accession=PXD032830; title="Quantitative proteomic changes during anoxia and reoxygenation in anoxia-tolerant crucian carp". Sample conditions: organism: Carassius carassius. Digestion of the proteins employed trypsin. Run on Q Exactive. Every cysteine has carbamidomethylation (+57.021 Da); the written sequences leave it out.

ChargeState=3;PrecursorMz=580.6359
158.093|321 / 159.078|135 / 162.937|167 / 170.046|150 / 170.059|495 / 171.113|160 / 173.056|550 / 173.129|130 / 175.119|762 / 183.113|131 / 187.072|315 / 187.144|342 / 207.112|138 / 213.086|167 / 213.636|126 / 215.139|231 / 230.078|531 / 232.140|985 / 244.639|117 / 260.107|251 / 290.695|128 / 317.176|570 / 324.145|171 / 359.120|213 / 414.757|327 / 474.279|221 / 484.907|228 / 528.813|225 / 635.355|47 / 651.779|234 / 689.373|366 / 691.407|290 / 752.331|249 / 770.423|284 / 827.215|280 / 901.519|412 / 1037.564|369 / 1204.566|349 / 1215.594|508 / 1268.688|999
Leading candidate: DGGELPDLDRVIVEGR [very high, 99%]
Modifications: none
Chemical formula: C73H122N22O27
Calculated mass: 1738.8850 Da
Intensity explained: 46%
Bond coverage: 8 of 15
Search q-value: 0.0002
Residues the ladder does not order: D1-G2, P6-D7, L8-D9, R10-E14
What each peak is:
158.093|321 (y1-NH3+) / 159.078|135 (int(GE-CO)) / 162.937|167 (?) / 170.046|150 (?) / 170.059|495 (?) / 171.113|160 (?) / 173.056|550 (b2+) / 173.129|130 (?) / 175.119|762 (y1+) / 183.113|131 (?) / 187.072|315 (int(GE)) / 187.144|342 (?) / 207.112|138 (?) / 213.086|167 (int(PD)) / 213.636|126 (?) / 215.139|231 (?) / 230.078|531 (b3+) / 232.140|985 (y2+) / 244.639|117 (?) / 260.107|251 (?) / 290.695|128 (?) / 317.176|570 (?) / 324.145|171 (?) / 359.120|213 (b4+) / 414.757|327 (y7++) / 474.279|221 (?) / 484.907|228 (?) / 528.813|225 (y9++) / 635.355|47 (?) / 651.779|234 (?) / 689.373|366 (?) / 691.407|290 (y12++) / 752.331|249 (?) / 770.423|284 (?) / 827.215|280 (?) / 901.519|412 (?) / 1037.564|369 (?) / 1204.566|349 (?) / 1215.594|508 (?) / 1268.688|999 (y11+)